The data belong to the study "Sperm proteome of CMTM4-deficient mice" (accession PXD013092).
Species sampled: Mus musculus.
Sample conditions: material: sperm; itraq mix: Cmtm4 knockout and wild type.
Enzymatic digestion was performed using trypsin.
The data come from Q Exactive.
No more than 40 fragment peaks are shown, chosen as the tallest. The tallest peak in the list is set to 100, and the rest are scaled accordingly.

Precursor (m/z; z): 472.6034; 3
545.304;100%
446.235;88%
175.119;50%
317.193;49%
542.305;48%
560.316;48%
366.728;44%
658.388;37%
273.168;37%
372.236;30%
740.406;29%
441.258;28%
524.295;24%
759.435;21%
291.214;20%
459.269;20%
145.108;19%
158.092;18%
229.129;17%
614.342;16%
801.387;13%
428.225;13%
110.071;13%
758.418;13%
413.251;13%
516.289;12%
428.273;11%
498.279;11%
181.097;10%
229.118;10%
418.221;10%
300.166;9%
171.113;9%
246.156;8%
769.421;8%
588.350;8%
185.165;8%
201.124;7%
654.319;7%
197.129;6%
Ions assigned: intact tag = 145.108, y1-NH3 = 158.092, y1 = 175.119, int. VE-CO = 201.124, int. VE = 229.118, y2-NH3 = 229.129, y2 = 246.156, b1 = 273.168, y3-NH3 = 300.166, y3 = 317.193, b2 = 372.236, y4-H2O = 428.225, b3-H2O = 441.258, y4 = 446.235, b3 = 459.269, b4-H2O = 542.305, y5 = 545.304, b4 = 560.316, y6 = 658.388, b6-H2O = 740.406, b6 = 758.418, y7 = 759.435
Top candidate: (itraq4)-QVSTPTLVEAAR
Probability correct: 0.99
Molecular formula: C58[13C]3H106N17[15N]O20; Mass error: -1.3 ppm; Share of listed intensity explained: 74%; Bond coverage: 11 of 11; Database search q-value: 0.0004